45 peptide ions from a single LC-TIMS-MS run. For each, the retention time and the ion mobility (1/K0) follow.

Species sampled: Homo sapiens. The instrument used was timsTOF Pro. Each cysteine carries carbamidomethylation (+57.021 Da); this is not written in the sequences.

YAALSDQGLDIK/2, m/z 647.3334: 52.4 min, 1/K0 0.963
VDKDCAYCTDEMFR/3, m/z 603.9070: 42.3 min, 1/K0 0.832
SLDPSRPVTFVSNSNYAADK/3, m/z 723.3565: 52.4 min, 1/K0 0.907
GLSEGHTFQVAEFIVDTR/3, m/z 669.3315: 73.1 min, 1/K0 0.875
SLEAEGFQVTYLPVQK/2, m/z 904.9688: 72.2 min, 1/K0 1.108
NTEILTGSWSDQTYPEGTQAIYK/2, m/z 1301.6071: 70.4 min, 1/K0 1.327
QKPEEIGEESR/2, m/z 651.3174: 16.3 min, 1/K0 0.933
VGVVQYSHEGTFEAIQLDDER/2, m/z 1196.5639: 61.8 min, 1/K0 1.255
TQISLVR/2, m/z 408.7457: 33.7 min, 1/K0 0.783
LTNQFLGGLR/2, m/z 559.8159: 55.3 min, 1/K0 0.882
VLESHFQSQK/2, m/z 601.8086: 20.0 min, 1/K0 0.920
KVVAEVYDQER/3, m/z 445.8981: 26.0 min, 1/K0 0.767
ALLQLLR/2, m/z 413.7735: 62.6 min, 1/K0 0.795
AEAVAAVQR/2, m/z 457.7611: 20.1 min, 1/K0 0.812
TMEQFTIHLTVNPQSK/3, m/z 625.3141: 60.6 min, 1/K0 0.841
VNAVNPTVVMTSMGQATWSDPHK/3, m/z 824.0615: 71.1 min, 1/K0 1.018
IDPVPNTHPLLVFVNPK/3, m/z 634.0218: 72.8 min, 1/K0 0.862
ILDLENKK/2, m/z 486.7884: 60.5 min, 1/K0 0.847
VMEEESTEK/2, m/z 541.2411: 14.5 min, 1/K0 0.837
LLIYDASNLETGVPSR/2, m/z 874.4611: 68.7 min, 1/K0 1.084
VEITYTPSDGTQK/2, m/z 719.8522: 37.4 min, 1/K0 1.008
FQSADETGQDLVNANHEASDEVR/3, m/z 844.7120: 45.6 min, 1/K0 0.982
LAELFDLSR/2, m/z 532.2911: 67.3 min, 1/K0 0.861
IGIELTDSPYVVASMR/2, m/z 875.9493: 79.3 min, 1/K0 1.084
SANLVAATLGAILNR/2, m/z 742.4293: 100.3 min, 1/K0 1.084
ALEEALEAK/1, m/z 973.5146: 35.2 min, 1/K0 1.233
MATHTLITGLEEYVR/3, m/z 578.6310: 69.3 min, 1/K0 0.857
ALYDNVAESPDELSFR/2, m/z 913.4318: 67.6 min, 1/K0 1.094
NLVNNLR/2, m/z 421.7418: 31.4 min, 1/K0 0.809
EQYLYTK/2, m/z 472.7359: 27.5 min, 1/K0 0.842
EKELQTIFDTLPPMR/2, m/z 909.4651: 76.9 min, 1/K0 1.109
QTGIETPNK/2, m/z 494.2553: 19.3 min, 1/K0 0.815
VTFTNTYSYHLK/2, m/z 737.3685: 44.4 min, 1/K0 1.022
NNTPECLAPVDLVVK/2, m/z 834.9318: 68.9 min, 1/K0 1.074
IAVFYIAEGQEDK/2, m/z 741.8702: 62.7 min, 1/K0 1.054
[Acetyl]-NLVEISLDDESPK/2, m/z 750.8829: 55.5 min, 1/K0 1.006
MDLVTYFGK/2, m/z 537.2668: 66.7 min, 1/K0 0.872
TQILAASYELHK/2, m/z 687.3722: 43.1 min, 1/K0 1.010
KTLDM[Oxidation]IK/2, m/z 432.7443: 11.9 min, 1/K0 0.804
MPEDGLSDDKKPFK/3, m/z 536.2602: 32.2 min, 1/K0 0.812
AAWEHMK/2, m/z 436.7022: 18.4 min, 1/K0 0.795
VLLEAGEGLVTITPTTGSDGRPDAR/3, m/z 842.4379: 68.2 min, 1/K0 0.967
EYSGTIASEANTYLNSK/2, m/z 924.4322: 56.7 min, 1/K0 1.137
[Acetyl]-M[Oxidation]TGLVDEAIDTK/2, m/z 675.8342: 34.8 min, 1/K0 0.970
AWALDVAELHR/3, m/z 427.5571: 59.1 min, 1/K0 0.768